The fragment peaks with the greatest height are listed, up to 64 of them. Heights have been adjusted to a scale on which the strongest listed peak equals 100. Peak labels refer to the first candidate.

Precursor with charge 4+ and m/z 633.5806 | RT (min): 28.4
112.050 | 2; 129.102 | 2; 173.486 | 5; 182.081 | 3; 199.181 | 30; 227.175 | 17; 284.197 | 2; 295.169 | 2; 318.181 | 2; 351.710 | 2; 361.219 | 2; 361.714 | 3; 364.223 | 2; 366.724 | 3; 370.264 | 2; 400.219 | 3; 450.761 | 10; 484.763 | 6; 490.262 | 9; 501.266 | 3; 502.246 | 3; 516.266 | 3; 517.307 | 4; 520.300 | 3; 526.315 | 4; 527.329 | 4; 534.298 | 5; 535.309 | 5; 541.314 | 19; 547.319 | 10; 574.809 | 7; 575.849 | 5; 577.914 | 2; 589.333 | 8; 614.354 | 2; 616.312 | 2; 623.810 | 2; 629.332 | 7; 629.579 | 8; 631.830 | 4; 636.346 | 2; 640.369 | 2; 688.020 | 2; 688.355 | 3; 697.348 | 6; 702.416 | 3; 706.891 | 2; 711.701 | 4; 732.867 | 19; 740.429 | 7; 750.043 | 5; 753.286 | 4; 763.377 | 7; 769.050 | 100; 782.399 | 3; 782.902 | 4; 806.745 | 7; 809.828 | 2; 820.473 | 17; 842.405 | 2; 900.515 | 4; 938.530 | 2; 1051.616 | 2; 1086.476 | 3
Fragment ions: 199.18 = a2; 227.18 = b2; 284.20 = b3; 484.76 = b9(2+); 534.30 = b10(2+); 574.81 = y10(2+); 631.83 = y11(2+); 636.35 = y5; 688.02 = y18(3+); 688.36 = y18(3+) 13C; 697.35 = y12(2+); 711.70 = y19(3+); 732.87 = y13(2+); 750.04 = y20(3+); 769.05 = y21(3+); 782.40 = y14(2+); 782.90 = y14(2+) 13C; 806.75 = y22(3+)
Best hit: LIGDAAK(+57.02)NQVAMNPTNTVFDAKR
Conf.: 55%
Alternatives: LIGD(+57.02)AAKNQVAMNPTNTVFDAKR (prob. 5%)
The peaks do not settle the modification site.
Neutral mass: 2530.293 Da

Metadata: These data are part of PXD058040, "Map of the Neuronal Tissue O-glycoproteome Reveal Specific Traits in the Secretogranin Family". This one is from Homo sapiens. Recorded for this sample: strain: SH-SY5Y; material: conditioned culture medium (secretome); genotype: wild type; medium: serum-free RPMI. Cleaved with trypsin. Acquisition: HCD on Orbitrap Fusion.